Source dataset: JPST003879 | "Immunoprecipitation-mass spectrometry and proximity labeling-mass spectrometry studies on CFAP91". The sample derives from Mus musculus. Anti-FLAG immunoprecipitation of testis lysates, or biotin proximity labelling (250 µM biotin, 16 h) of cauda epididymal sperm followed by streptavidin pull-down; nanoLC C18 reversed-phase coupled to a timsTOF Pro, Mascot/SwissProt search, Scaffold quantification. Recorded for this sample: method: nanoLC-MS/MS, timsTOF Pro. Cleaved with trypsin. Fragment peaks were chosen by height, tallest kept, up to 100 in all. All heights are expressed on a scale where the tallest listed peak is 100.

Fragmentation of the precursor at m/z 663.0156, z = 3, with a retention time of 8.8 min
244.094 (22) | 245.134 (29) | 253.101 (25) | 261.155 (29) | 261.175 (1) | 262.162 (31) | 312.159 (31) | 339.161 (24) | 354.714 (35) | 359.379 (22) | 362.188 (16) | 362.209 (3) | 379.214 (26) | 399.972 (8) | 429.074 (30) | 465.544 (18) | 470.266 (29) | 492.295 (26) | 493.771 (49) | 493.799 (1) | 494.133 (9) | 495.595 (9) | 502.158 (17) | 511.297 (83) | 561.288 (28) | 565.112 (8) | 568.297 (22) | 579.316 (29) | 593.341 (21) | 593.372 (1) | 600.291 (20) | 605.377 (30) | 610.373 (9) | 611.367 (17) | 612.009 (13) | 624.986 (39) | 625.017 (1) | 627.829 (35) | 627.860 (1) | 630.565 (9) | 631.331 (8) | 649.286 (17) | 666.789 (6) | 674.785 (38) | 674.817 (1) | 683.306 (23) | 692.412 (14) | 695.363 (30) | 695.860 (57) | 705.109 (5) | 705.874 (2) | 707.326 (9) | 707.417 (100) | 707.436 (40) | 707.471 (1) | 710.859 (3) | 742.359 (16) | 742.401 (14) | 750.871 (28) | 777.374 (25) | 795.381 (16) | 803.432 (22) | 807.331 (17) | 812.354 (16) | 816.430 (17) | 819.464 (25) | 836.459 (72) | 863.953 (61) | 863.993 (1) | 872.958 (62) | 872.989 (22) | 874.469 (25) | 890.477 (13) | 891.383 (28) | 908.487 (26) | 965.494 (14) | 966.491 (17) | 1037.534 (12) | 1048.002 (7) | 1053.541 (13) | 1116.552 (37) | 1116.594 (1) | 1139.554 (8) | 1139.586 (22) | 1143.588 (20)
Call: [Carbamidomethyl]-GELIQHISSEEPVLHNK (75%) / none of these (25%)
Precursor neutral mass: 1986.025 Da
Assigned peaks: 244.094 -> b2 | 261.155 -> y2 | 339.161 -> b3-H2O | 470.266 -> b4 | 492.295 -> internal LIQH | 511.297 -> y4 | 561.288 -> y10-H2O²⁺ | 593.341 -> y5-NH3 | 610.373 -> y5 | 695.363 -> y12²⁺ | 707.417 -> y6 | 750.871 -> y13-NH3²⁺ | 836.459 -> y7 | 863.953 -> b15²⁺ | 965.494 -> y8 | 966.491 -> y8 isotope | 1139.554 -> y10